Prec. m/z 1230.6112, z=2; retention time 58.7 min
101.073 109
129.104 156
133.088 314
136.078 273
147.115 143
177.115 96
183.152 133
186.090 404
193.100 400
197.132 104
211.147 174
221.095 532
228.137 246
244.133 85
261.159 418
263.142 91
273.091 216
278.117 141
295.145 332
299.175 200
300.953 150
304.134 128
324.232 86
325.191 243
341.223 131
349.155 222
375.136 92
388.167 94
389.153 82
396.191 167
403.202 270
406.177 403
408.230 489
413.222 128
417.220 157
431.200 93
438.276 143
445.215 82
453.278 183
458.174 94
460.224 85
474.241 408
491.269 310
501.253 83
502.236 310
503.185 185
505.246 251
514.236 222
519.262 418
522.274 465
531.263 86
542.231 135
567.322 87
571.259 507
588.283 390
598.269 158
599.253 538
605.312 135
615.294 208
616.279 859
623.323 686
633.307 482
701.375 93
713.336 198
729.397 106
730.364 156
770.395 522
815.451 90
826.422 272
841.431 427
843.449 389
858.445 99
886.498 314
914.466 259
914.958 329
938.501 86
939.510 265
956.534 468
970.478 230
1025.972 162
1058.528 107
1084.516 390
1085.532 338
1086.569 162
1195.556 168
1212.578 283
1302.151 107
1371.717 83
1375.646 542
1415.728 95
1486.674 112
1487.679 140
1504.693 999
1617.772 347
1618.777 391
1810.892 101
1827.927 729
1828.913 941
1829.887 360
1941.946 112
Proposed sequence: GYGQLNPLIEYQNEAFTNFNK (99%)
Mods: none
Chemical formula: C112H162N28O35
Theoretical neutral mass: 2459.1757 Da
Residues the ladder does not order: G1-Y2
Marked peaks: 147.115 is y1; 261.159 is y2; 408.230 is y3; 522.274 is y4; 623.323 is y5; 770.395 is y6; 841.431 is y7; 970.478 is y8; 1084.516 is y9; 1212.578 is y10; 1375.646 is y11; 1504.693 is y12; 1617.772 is y13; 1827.927 is y15; 914.466 is y15++; 1941.946 is y16; 221.095 is b2; 278.117 is b3; 406.177 is b4; 519.262 is b5; 633.307 is b6; 730.364 is b7; 843.449 is b8; 956.534 is b9; 129.104 is y1-H2O; 244.133 is y2-NH3; 505.246 is y4-NH3; 605.312 is y5-H2O; 1195.556 is y10-NH3; 1486.674 is y12-H2O; 1810.892 is y15-NH3; 388.167 is b4-H2O; 389.153 is b4-NH3; 501.253 is b5-H2O; 502.236 is b5-NH3; 615.294 is b6-H2O; 616.279 is b6-NH3; 713.336 is b7-NH3; 826.422 is b8-NH3; 939.510 is b9-NH3; 193.100 is a2; 491.269 is a5; 815.451 is a8; 183.152 is internal PL-CO; 186.090 is internal GQ; 211.147 is internal PL; 228.137 is internal LN; 299.175 is internal GQL; 324.232 is internal PLI; 325.191 is internal LNP; 349.155 is internal YGQ; 413.222 is internal GQLN; 438.276 is internal LNPL; 453.278 is internal PLIE; 101.073 is imm Q; 136.078 is imm Y; 1487.679 is y12-H2O 13C; 1618.777 is y13 13C

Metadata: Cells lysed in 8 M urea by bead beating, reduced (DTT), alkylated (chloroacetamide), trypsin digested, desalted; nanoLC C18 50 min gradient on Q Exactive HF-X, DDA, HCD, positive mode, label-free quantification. Sample conditions: material: bacterial cells; medium: meat simulation medium; time: exponential growth phase. The peptides come from proteins digested with trypsin. MS2 spectra: HCD, acquired on Q Exactive HF-X.